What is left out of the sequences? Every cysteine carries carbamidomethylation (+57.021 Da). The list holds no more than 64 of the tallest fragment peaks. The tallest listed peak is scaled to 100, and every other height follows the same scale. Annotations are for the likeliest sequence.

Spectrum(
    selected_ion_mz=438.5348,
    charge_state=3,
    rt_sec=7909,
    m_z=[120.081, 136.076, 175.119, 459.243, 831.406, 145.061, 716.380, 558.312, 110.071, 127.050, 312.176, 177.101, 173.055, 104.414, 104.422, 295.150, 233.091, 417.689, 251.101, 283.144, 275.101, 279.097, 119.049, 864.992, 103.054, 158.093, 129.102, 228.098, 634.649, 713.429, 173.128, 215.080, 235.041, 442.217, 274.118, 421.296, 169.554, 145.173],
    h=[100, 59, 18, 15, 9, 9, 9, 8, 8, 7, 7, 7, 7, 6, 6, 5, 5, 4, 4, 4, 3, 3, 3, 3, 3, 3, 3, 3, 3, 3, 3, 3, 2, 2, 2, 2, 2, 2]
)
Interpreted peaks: 175.119: y1 +R, 312.176: y2 +H, 459.243: y3 +F, 558.312: y4 +V, 716.380: y6 +GT, 831.406: y7 +D, 173.055: b2 +DG, 158.093: y1-NH3, 295.150: y2-NH3, 442.217: y3-NH3, 145.061: a2, 251.101: int YD-CO, 279.097: int YD, 110.071: imm. H, 120.081: imm. F, 136.076: imm. Y
Interpretation: DGFYDGTVFHR (confidence 99%)
Mods: none
Monoisotopic mass: 1312.5836 Da
Precursor mass error: -0.8 ppm
Share of listed intensity explained: 77%
Cleavages seen: 7 of 10
Source protein: Peptidyl-prolyl cis-trans isomerase (L490_1506, A0ABR4RAL3)
Protein's organism: Bordetella bronchiseptica
Observed mass: 1312.583 Da
Residues whose order the peaks leave open: D1-G2, F3-Y4, G6-T7

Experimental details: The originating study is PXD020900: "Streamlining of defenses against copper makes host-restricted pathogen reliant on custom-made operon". Sample from Bordetella bronchiseptica. Experimental condition: material: cells; medium: Stainer-Scholte medium. The proteins were cleaved with trypsin. Instrument = Q Exactive.